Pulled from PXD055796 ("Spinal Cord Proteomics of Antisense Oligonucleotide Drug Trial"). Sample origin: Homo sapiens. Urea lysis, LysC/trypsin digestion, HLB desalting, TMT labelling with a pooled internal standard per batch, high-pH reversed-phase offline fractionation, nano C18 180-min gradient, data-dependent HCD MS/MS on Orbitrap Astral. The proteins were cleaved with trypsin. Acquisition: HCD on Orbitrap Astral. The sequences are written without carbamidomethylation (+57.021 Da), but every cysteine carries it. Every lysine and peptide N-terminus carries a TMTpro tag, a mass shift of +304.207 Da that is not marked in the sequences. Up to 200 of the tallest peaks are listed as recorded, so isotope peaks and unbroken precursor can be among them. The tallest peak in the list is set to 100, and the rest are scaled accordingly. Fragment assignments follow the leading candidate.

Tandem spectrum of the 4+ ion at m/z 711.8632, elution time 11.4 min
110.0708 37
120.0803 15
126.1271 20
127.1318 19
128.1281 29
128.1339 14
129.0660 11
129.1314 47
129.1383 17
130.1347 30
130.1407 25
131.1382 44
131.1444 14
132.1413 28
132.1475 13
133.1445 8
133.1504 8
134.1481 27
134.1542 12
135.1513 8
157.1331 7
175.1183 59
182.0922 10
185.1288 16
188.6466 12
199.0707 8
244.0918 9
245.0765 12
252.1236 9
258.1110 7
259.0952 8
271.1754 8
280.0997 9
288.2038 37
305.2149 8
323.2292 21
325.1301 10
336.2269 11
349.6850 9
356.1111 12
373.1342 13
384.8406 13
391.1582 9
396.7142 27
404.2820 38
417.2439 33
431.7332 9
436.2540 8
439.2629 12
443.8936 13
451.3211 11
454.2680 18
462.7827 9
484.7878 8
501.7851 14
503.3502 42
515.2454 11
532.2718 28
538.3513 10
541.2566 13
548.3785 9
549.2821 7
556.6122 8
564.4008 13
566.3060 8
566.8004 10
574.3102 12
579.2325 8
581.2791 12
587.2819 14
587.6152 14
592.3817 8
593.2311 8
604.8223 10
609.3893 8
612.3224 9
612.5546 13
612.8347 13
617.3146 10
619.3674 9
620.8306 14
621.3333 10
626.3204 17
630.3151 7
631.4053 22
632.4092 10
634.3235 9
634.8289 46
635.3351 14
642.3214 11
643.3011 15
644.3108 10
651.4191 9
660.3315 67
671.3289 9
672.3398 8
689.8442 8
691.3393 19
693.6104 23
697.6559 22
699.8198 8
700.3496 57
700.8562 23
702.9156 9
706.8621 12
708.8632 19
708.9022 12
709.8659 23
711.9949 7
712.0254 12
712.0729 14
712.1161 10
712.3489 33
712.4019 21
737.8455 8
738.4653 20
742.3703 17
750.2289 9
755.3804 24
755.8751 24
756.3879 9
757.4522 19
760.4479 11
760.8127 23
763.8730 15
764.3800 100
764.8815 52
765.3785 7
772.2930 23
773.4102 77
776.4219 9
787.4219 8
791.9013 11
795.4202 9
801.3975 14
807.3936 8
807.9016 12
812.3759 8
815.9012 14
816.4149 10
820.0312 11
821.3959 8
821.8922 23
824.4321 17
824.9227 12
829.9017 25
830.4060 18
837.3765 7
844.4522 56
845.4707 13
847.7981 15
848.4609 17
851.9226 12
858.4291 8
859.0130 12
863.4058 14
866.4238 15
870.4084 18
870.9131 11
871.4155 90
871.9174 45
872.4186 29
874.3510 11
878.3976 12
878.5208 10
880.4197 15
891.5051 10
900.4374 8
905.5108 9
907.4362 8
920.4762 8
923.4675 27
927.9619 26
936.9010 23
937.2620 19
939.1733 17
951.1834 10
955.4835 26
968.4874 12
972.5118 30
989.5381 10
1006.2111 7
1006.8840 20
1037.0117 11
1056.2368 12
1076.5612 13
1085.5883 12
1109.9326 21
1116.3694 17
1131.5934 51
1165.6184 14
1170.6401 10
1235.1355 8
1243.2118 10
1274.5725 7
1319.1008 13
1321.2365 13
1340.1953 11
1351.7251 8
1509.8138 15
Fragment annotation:
175.1183  y1 +R
288.2038  y2 +L
417.2439  y3 +E
532.2718  y4 +D
660.3315  y5 +Q
773.4102  y6 +L
844.4522  y7 +A
972.5118  y8 +Q
1085.5883  y9 +I
404.2820  b1 +V
503.3502  b2 +V
631.4053  b3 +Q
760.4479  b4 +E
1131.5934  b7 +ENQ
634.8289  b8^2 +H
700.3496  b9^2 +M
764.3800  b10^2 +Q
829.9017  b11^2 +M
880.4197  b12^2 +T
271.1754  y2-NH3
515.2454  y4-NH3
642.3214  y5-H2O
643.3011  y5-NH3
955.4835  y8-NH3
626.3204  b8-NH3^2
691.3393  b9-H2O^2
755.3804  b10-H2O^2
821.3959  b11-NH3^2
871.4155  b12-H2O^2
927.9619  b13-H2O^2
157.1331  int AL-CO
185.1288  int AL
244.0918  int EN
245.0765  int DE
373.1342  int EEN
110.0708  immonium H
305.2149  cleaved tag
126.1271  reporter ion
127.1318  reporter ion
128.1281  reporter ion
128.1339  reporter ion
129.1314  reporter ion
129.1383  reporter ion
130.1347  reporter ion
130.1407  reporter ion
131.1382  reporter ion
131.1444  reporter ion
132.1413  reporter ion
132.1475  reporter ion
133.1445  reporter ion
133.1504  reporter ion
134.1481  reporter ion
134.1542  reporter ion
135.1513  reporter ion
632.4092  b3 M+1
635.3351  b8^2 M+1
700.8562  b9^2 M+1
755.8751  b10-H2O^2 M+1
764.8815  b10^2 M+1
765.3785  b10^2 M+2
830.4060  b11^2 M+1
871.9174  b12-H2O^2 M+1
872.4186  b12-H2O^2 M+2
Suggested sequence: VVQEENQHMQMTIQALQDELR
Match confidence: very strong, 99%
PTMs: only the fixed ones
Mass error: +0.2 ppm
Matched intensity: 51%
Bonds covered: 18 of 20
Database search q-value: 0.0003
Source protein: ELKS/Rab6-interacting/CAST family member 1 (ERC1, Q8IUD2)
Protein positions: 217-237
Organism: Homo sapiens